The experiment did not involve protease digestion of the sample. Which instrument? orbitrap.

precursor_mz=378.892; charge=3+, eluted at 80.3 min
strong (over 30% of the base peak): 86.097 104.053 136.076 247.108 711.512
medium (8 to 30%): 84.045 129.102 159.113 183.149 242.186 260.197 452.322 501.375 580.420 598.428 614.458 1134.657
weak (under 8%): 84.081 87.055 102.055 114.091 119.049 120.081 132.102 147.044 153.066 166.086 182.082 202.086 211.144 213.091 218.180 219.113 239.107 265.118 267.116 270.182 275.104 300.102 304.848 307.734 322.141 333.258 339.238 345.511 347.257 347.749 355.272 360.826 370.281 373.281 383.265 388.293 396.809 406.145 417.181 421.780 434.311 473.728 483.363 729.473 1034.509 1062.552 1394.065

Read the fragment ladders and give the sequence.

The precursor's neutral mass is 1133.654 Da, given m/z 378.892 and charge 3+.

From a start of water plus a proton (19.018), the y ions read from the C-terminal end:
y1 132.102: +113.084 = L/I
y2 260.197: +128.095 = K
y3 373.281: +113.084 = L/I
y4 501.375: +128.094 = K
y5 614.458: +113.083 = L/I
y6 711.512: +97.054 = P
Mass difference, last y ion to MH+: 423.15 = a gap, not read here

What the steps support is <gap 423.15>PLKLKL; they leave the rest open. Leu and Ile weigh the same, so both are written L.

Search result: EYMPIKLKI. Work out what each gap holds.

EYM accounts for the 423.15 gap (calc. 423.146).
Total: 1133.652 Da calculated, 1133.654 Da from the precursor.

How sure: 99%
Fragment assignments: 84.045 imm. E-H2O, 84.081 imm. K-NH3, 86.097 imm. L/I, 102.055 a1, 104.053 imm. M, 114.091 y1-H2O, 132.102 y1, 136.076 imm. Y, 183.149 internal-PI-CO, 211.144 internal-PI, 242.186 y2-H2O, 260.197 y2, 265.118 a2, 275.104 b2-H2O, 307.734 y5++, 339.238 internal-PIK, 347.749 y6-NH3++, 355.272 y3-H2O, 370.281 internal-KLK, 373.281 y3, 406.145 b3-H2O, 421.780 y7++, 452.322 internal-PIKL, 483.363 y4-H2O, 501.375 y4, 580.420 internal-PIKLK, 614.458 y5, 711.512 y6, 1134.657 precursor